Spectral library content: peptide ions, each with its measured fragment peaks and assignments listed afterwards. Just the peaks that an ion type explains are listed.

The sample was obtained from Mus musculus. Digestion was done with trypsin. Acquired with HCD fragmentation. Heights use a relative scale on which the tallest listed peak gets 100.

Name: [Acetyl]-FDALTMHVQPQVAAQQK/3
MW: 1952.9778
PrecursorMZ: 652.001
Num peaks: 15
147.112 29 y1+
162.091 100 a1+
277.120 32 a2+
287.103 24 b2-H2O+
305.113 67 b2+
376.151 44 b3+
435.244 21 y8++
474.271 21 y4+
545.304 39 y5+
644.375 24 y6+
825.448 28 y15++
869.483 90 y8+
882.960 31 y16++
883.456 61 y16++ isotope
980.518 21 y9-NH3+
Assignment confidence: high